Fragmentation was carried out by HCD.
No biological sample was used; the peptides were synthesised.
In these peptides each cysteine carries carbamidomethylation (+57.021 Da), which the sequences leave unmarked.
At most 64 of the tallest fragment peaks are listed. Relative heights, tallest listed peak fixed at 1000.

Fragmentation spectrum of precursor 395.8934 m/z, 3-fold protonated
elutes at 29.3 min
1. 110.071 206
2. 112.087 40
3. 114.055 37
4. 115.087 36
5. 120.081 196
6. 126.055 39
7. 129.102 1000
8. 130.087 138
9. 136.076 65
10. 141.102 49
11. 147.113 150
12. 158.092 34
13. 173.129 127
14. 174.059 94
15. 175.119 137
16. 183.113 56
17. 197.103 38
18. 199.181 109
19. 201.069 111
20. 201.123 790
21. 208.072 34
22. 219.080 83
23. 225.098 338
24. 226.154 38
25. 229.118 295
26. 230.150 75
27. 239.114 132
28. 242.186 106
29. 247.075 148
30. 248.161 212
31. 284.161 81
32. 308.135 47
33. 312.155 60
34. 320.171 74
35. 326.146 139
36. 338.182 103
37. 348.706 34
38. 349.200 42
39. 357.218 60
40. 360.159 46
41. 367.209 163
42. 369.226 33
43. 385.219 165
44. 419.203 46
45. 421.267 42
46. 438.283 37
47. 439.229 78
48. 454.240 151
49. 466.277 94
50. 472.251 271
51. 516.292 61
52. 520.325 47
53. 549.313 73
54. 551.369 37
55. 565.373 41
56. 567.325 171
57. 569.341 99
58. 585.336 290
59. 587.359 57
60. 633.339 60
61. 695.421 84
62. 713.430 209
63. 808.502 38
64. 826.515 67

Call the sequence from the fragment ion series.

The precursor sits at m/z 395.8934 with charge 3+, so the neutral mass is 1184.658 Da.

For the y series, read from the C-terminus and start from water plus a proton (19.018):
y1 147.113: +128.095 = K
y2 248.161: +101.048 = T
y3 385.219: +137.058 = H
y4 472.251: +87.032 = S
y5 585.336: +113.085 = L/I
y6 713.430: +128.094 = K
y7 826.515: +113.085 = L/I
Last y ion to MH+: 359.15 = an open gap

In the b series, reading runs from the N-terminus and begins at a proton (1.007):
b2 247.075: +246.068 = possibly D + M
b3 360.159: +113.084 = L/I

What the steps support is (246.068 Da)LLKLSHTK; they leave the rest open. Each L may be isoleucine.

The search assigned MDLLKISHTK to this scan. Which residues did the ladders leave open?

246.068 Da is MD, whose residues add up to 246.067.
Peptide mass: 1184.659 Da (calculated).

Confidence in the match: confident
Annotated peaks:
mz,ion
147.113,y1+
248.161,y2+
385.219,y3+
472.251,y4+
585.336,y5+
713.430,y6+
357.218,y6++
826.515,y7+
247.075,b2+
360.159,b3+
129.102,y1-H2O+
130.087,y1-NH3+
230.150,y2-H2O+
367.209,y3-H2O+
454.240,y4-H2O+
567.325,y5-H2O+
695.421,y6-H2O+
808.502,y7-H2O+
348.706,b6-H2O++
349.200,b6-NH3++
219.080,a2+
308.135,int. SHT-H2O
320.171,int. ISH-H2O
326.146,int. SHT
338.182,int. ISH
439.229,int. ISHT
466.277,int. KISH
110.071,immonium H